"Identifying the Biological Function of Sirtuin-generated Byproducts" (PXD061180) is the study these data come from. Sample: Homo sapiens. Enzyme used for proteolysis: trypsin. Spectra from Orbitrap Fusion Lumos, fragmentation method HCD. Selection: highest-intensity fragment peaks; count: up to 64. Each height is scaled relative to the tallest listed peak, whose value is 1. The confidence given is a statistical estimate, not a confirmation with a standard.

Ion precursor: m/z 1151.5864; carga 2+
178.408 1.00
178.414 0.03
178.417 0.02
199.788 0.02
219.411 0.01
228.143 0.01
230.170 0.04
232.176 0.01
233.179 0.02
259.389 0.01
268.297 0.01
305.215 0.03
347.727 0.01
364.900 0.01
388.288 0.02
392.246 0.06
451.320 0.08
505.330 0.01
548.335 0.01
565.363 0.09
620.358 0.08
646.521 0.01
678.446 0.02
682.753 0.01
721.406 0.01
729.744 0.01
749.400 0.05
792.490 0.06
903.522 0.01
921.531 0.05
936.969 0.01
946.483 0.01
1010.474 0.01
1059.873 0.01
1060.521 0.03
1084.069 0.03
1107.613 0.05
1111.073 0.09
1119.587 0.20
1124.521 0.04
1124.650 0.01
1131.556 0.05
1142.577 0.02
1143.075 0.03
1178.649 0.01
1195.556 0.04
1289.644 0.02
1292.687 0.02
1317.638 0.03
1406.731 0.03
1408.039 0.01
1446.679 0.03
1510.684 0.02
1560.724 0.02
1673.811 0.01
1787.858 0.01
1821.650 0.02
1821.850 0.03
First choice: (tmtpro)-SIDEM(ox)NNAWENLNK(tmtpro)
ID confidence: almost certain, 99%
Alternative assignments: n/a
Precursor error: +1.1 ppm
Backbone bonds with an ion: 13 of 13
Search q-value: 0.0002
Protein match: Microtubule-actin cross-linking factor 1, isoforms 6/7 (MACF1, O94854)
Taxon: Homo sapiens
Measured neutral mass: 2301.158 Da
Residues whose order the peaks leave open: none
Labelled peaks: 451.320 y1, 565.363 y2, 678.446 y3, 792.490 y4, 921.531 y5, 1107.613 y6, 1178.649 y7, 1292.687 y8, 1406.731 y9, 392.246 b1, 505.330 b2, 620.358 b3, 749.400 b4, 1010.474 b6, 1124.521 b7, 1195.556 b8, 1510.684 b10, 548.335 y2-NH3, 903.522 y5-H2O, 946.483 b6-CH4SO, 1060.521 b7-CH4SO, 1131.556 b8-CH4SO, 1317.638 b9-CH4SO, 1446.679 b10-CH4SO, 1560.724 b11-CH4SO, 1673.811 b12-CH4SO, 1787.858 b13-CH4SO, 721.406 a4, 1119.587 prec-CH4SO++, 1142.577 prec-H2O++, 1143.075 prec-NH3++, 305.215 intact tag